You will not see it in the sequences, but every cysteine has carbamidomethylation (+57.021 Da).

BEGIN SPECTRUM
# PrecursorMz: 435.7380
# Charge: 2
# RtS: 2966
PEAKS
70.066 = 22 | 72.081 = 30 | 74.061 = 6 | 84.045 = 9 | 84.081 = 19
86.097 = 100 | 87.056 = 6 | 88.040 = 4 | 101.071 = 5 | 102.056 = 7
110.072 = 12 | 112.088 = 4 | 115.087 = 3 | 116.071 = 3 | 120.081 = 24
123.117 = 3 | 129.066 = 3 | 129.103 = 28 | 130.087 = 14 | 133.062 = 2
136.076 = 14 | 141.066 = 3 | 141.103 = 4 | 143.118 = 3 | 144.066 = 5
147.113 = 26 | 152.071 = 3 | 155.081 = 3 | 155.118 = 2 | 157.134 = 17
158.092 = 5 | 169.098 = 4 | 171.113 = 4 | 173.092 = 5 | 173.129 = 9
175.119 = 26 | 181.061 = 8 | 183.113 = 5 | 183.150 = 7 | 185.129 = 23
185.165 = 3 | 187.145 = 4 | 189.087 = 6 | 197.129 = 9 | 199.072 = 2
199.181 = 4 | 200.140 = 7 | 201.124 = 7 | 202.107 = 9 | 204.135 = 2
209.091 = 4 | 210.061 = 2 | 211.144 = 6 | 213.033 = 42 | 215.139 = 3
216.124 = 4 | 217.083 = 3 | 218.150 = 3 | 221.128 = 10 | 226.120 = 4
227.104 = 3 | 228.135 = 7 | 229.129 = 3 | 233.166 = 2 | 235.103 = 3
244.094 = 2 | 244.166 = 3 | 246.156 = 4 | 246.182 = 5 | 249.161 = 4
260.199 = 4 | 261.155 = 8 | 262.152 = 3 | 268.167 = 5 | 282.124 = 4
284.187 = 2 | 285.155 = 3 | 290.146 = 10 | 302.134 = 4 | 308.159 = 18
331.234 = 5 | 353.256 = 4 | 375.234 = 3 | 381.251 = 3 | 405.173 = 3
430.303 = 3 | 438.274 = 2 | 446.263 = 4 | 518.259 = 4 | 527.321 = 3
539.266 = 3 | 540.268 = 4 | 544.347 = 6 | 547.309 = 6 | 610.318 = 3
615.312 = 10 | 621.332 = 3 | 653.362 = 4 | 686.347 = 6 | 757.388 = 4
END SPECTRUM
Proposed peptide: LAAPIDDR (0.99)
Explained intensity: 32%
Cleavages seen: 7 of 7
Source protein: Non-specific lipid-transfer protein-like 2 (daf-22, G5EDP2)
Position in protein: 125-132
Measured neutral mass: 869.461 Da
Peptide ends: one end was not made by the enzyme
Order not shown by the fragments: none
Peak annotations: 70.066: immonium P, 86.097: immonium L/I, 88.040: immonium D, 112.088: immonium R-NH3, 157.134: a2+, 158.092: y1-NH3+, 175.119: y1+, 185.129: b2+, 290.146: y2+, 308.159: y5++, 405.173: y3+, 518.259: y4+, 615.312: y5+, 686.347: y6+, 757.388: y7+

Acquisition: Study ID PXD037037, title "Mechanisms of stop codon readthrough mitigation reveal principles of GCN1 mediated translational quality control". Organisms in this study: Caenorhabditis elegans and Homo sapiens. Digestion of the proteins employed trypsin. How were the spectra acquired? On Q Exactive HF, using HCD.